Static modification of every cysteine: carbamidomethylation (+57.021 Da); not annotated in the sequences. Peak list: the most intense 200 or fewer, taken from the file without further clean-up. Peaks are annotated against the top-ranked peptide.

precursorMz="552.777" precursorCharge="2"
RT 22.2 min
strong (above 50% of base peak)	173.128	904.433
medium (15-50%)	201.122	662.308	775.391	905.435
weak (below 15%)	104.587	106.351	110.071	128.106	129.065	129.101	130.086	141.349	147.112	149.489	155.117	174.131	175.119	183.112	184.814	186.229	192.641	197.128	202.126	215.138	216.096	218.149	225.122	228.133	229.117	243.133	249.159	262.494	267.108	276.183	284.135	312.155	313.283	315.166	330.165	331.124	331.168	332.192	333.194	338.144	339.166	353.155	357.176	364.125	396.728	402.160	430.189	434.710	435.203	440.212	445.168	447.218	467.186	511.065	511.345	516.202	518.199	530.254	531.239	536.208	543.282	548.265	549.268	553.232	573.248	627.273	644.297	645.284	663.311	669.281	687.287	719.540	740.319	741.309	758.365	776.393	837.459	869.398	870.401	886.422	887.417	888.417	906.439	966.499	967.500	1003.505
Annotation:
y1 +K: 147.11
y2 +A: 218.15
y3 +N: 332.19
y4 +D: 447.22
y5 +T: 548.27
y6 +N: 662.31
y7 +L: 775.39
y8 +E: 904.43
y9 +V: 1003.51
b2 +TV: 201.12
b3 +E: 330.17
y1-18: 129.10
y1-17: 130.09
y3-17: 315.17
y4-17: 430.19
y5-18: 530.25
y5-17: 531.24
y6-18: 644.30
y6-17: 645.28
y7-17: 758.37
y8-18: 886.42
b2-18: 183.11
b3-18: 312.16
b8-18: 869.40
a2: 173.13
internal EL-28: 215.14
internal NT: 216.10
internal EL-18: 225.12
internal LN: 228.13
internal VE: 229.12
internal EL: 243.13
internal NTD: 331.12
internal ELN-18: 339.17
internal ELN: 357.18
internal TDNA: 402.16
internal NTDN: 445.17
a2 13C: 174.13
b2 13C: 202.13
b3 13C: 331.17
y3 13C: 333.19
y5 13C: 549.27
y6 13C: 663.31
y7 13C: 776.39
b8-18 13C: 870.40
y8 13C: 905.44
y8 13C2: 906.44
Leading candidate: TVELNTDNAK 0.99
Monoisotopic mass: 1103.5459 Da
Share of listed intensity explained: 85%
Source protein: SprB (sprB, A1E5U5)
Location: 6011-6020
Observed mass: 1103.539 Da
Specificity: one end was not made by the enzyme
Stretches of unproven order: none

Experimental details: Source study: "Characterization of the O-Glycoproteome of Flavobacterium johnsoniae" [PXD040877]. Sample origin: Flavobacterium johnsoniae UW101. The sample: strain: UW101; material: soluble fraction; extract: SDS-PAGE gel bands, trypsin digest. Peptides were produced with trypsin as the protease. Instrument = Orbitrap Fusion Lumos.